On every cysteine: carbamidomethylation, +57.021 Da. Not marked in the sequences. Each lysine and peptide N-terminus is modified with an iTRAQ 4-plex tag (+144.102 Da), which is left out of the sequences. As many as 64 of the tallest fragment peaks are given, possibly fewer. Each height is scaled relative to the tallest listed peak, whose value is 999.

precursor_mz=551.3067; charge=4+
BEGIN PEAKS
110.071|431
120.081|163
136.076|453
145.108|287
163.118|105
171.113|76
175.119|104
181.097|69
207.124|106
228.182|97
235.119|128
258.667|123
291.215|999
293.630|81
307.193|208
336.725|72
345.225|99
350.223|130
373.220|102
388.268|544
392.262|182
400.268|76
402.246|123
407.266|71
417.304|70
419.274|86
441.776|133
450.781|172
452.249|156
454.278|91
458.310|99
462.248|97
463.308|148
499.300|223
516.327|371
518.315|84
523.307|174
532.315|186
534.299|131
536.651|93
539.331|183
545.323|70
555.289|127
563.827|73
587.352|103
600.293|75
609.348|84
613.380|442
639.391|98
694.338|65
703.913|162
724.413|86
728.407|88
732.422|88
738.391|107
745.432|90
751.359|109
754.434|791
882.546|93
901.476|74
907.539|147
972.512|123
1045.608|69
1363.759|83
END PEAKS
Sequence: KPWLSYPHYEPPQK
Reliability: high, 99%
Molecular formula: C98[13C]9H156N23[15N]3O24 | Calculated monoisotopic mass: 2201.1999 Da | Mass error: -1.0 ppm | Bond coverage: 8 of 13 | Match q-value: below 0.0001 | Species: Mus musculus | Observed mass: 2201.198 Da | Order not fixed by the main ion series: P2-L4, P7-E10
What each peak is:
y1 291.215
Imm-Y 136.076
y4 613.380
Imm-H 110.071
y3 516.327
cleaved tag 145.108
y3-NH3 499.300
y4++ 307.193
b6++ 532.315
b6-H2O++ 523.307
b5++ 450.781
b5-H2O++ 441.776
int(PH) 235.119
y3++ 258.667
y2-NH3 402.246
int(PH-CO) 207.124
b5-H2O 882.546
y2 419.274
y5-H2O 724.413
b4++ 407.266
b1 417.304
b6-H2O 1045.608

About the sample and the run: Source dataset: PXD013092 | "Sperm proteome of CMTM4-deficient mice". The specimen is from Mus musculus. Sample conditions: material: sperm; itraq mix: Cmtm4 knockout and wild type. enzyme=trypsin. Instrument: Q Exactive.